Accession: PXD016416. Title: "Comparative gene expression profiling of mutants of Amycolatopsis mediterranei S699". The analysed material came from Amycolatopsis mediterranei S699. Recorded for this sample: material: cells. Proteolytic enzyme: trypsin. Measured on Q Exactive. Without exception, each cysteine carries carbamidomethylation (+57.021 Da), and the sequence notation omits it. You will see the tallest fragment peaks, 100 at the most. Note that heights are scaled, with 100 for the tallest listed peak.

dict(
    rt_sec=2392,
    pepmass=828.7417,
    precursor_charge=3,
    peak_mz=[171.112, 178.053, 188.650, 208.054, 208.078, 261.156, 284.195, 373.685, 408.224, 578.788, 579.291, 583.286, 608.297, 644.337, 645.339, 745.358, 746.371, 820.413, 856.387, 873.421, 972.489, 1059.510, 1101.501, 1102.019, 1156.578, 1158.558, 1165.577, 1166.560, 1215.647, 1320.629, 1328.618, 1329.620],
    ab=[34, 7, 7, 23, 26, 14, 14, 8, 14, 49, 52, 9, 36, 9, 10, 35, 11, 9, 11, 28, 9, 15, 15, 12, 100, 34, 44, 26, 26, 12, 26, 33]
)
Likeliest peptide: VAIWGNHSATQYPSVQHAEFGGK
Confidence: secure, 99%
Modifications: none | Elemental formula: C112H162N32O33 | Precursor mass error: +2.0 ppm | Matched intensity: 69% | From protein: Malate dehydrogenase (mdh, A0A9R0NYX6) | Species: Amycolatopsis mediterranei | Neutral mass: 2483.203 Da | Order not shown by the fragments: V1-A2, W4-Q11, A18-E19, G21-K23
Labelled peaks:
171.112,b2
261.156,y3
284.195,b3
408.224,y4
578.788,y11²⁺
579.291,y11²⁺ M+1
583.286,b11²⁺
608.297,y6
745.358,y7
856.387,y8-NH3
873.421,y8
972.489,y9
1059.510,y10
1156.578,y11
1165.577,b11
1328.618,b12
1329.620,b12 M+1